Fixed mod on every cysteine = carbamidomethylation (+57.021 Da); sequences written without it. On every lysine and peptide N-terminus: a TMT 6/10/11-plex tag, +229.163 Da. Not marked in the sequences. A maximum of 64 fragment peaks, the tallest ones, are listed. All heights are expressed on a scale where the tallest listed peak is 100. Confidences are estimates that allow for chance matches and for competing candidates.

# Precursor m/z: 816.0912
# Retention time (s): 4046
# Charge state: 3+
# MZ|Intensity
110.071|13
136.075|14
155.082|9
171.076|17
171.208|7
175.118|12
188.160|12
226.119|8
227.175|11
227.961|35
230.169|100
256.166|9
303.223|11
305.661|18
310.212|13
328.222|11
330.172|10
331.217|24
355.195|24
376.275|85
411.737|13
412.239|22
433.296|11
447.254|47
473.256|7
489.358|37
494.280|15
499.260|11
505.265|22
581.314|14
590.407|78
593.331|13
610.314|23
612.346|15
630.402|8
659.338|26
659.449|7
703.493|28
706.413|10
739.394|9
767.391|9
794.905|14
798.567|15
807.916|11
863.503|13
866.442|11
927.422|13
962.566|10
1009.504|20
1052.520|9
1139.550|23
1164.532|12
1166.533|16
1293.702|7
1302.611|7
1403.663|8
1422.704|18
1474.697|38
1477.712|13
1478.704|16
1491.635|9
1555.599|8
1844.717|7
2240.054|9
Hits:
* AGDHVIALYIPQCNECK 90%
Modifications: only the fixed ones; Elemental formula: C101[13C]8H174N26[15N]2O31S2; Error: -1.3 ppm; Share of listed intensity explained: 30%; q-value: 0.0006; Organism: Drosophila melanogaster
Fragment annotation: immonium H at 110.071, immonium Y at 136.075, cleaved tag at 230.169, b4^2+ at 305.661, b5^2+ at 355.195, y1 at 376.275, b6^2+ at 411.737, b7^2+ at 447.254, b3 at 473.256, b4 at 610.314, y7 at 1164.532

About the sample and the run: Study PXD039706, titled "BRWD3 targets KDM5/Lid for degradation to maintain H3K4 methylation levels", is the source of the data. The material is from Drosophila melanogaster. Enzyme used for proteolysis: trypsin. The spectra come from Orbitrap Fusion, and fragmentation was by HCD.